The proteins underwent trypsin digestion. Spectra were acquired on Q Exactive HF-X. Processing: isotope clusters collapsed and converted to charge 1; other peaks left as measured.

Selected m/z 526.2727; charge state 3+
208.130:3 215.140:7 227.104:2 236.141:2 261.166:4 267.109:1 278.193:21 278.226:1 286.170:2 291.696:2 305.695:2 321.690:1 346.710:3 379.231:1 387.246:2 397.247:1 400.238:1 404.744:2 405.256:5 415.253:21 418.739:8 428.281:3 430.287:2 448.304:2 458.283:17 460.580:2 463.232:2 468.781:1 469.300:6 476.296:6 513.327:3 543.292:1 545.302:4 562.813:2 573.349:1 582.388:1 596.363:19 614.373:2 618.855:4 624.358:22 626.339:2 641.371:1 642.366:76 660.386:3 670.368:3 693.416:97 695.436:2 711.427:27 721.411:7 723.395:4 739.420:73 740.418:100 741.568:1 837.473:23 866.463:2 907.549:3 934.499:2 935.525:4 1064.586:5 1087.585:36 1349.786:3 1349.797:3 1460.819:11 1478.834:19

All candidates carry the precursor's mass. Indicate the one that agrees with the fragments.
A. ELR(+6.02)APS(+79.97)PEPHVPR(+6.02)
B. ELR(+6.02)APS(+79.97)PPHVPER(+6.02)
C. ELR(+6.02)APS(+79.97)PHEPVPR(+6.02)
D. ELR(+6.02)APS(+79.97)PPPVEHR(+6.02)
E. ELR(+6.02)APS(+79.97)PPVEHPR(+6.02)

E fits best. Per candidate, the matched b and y ions number 6 for A, 5 for B, 6 for C, 5 for D and 8 for E.

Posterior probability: 0.99
Identified fragments: 740.418 (y6) | 642.366 (b6-H3PO4) | 739.420 (b7-H3PO4) | 837.473 (y7) | 415.253 (y3) | 278.193 (y2) | 458.283 (b4-H2O) | 418.739 (b8-H3PO4++) | 215.140 (a2) | 476.296 (b4) | 1064.586 (b10-H3PO4) | 405.256 (b3) | 618.855 (y11-H3PO4++) | 261.166 (y2-NH3) | 723.395 (y6-NH3) | 1349.786 (y12-H3PO4) | 208.130 (y3++) | 387.246 (b3-H2O) | 626.339 (y5-NH3) | 463.232 (internal PVEH) | 573.349 (b5) | 321.690 (b6-H3PO4++) | 267.109 (internal EH)